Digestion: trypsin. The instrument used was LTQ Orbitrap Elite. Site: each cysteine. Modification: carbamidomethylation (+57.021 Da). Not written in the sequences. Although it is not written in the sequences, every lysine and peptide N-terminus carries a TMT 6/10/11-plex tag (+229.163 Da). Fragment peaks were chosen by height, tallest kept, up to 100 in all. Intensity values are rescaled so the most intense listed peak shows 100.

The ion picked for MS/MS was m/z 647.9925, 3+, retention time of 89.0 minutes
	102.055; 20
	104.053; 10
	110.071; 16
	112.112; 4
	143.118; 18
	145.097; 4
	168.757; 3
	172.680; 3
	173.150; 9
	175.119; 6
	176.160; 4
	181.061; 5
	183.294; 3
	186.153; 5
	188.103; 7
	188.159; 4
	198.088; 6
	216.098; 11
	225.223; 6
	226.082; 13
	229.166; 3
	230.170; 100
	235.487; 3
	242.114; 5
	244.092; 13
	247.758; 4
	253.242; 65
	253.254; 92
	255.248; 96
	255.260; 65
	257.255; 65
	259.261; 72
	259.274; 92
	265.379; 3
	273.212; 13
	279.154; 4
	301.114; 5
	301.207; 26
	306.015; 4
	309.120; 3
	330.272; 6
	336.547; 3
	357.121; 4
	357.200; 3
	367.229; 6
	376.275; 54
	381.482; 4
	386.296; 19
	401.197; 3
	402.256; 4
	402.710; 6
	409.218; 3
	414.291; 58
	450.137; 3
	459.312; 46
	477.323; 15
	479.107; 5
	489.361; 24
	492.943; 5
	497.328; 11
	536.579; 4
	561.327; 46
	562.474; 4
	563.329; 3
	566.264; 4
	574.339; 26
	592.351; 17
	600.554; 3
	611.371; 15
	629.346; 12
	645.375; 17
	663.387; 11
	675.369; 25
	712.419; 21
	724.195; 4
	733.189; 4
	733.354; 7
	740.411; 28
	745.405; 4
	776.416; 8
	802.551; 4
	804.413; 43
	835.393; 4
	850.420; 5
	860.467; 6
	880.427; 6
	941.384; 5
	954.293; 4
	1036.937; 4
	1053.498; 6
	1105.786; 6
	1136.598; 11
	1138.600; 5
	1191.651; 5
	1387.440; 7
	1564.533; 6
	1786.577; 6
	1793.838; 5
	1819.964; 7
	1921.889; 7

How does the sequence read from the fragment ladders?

At charge 3+, a precursor m/z of 647.9925 gives a neutral mass of 1940.956 Da.

The y-ion series, read from the C-terminus, with a start of 19.018 (water plus a proton):
y1 376.275: +357.257 = K(+229.16)
y2 477.323: +101.048 = T
y3 592.351: +115.028 = D
y4 663.387: +71.036 = A
How far from the last y ion to MH+? 1278.58 = residues left unassigned

The b series is read from the N-terminus and starts from a proton (1.007):
b1 301.207: +300.200 = A with the terminal +229.16
b2 414.291: +113.084 = L/I
b3 561.327: +147.036 = M(+15.99)
b4 675.369: +114.042 = N
b5 804.413: +129.044 = E

The complement of y 663.387 lies 475.17 from b 804.413: residues left unassigned

Sequence with mass gaps: ALM(+15.99)NE(475.17 Da)ADTK. Mass does not tell L from I, so L stands for either.

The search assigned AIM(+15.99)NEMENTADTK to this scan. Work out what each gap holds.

MENT accounts for the 475.17 gap (calc. 475.174).
Calculated mass 1940.959 Da; observed 1940.956 Da.

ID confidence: 0.99
Fragment matches: 230.170: whole tag; 414.291: b2; 376.275: y1; 561.327: b3; 459.312: y2-H2O; 804.413: b5; 740.411: b5-CH4SO; 574.339: y3-H2O; 301.207: b1; 675.369: b4; 102.055: immonium E; 386.296: a2; 592.351: y3; 645.375: y4-H2O; 477.323: y2; 611.371: b4-CH4SO; 273.212: a1; 497.328: b3-CH4SO; 663.387: y4; 104.053: immonium M; 776.416: a5; 860.467: y6-H2O